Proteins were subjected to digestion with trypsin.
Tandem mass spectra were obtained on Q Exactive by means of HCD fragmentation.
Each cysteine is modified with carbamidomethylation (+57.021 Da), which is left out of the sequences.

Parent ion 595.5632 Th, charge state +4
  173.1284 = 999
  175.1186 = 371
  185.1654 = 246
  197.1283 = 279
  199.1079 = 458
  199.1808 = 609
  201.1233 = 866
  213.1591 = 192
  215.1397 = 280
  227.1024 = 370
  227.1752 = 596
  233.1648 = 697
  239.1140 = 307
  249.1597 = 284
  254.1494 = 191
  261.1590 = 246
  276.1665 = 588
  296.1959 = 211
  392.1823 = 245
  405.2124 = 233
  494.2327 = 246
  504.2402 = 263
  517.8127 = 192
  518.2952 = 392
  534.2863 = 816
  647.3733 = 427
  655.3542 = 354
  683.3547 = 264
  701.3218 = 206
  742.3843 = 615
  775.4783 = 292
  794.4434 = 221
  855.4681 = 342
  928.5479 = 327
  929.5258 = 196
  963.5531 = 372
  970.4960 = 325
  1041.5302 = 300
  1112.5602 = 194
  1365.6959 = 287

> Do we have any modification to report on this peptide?
No, none to report.

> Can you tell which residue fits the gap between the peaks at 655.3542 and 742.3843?
Measured gap 87.0301 versus residue mass 87.0320: a match to serine (S).

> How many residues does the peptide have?
Residue count: 22.

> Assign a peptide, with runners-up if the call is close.
LSLYDIAHTPGVAADLSHIETR
P(correct): 99%
Also possible: none in contention

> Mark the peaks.
173.1284 a2
175.1186 y1
199.1079 internal TP
201.1233 b2
239.1140 internal HT
254.1494 internal PGV
276.1665 y2
296.1959 b3-H2O
392.1823 internal LYD
405.2124 y3
518.2952 y4
655.3542 y5
683.3547 y13++
742.3843 y6
855.4681 y7
970.4960 y8
1041.5302 y9
1112.5602 y10
1365.6959 y13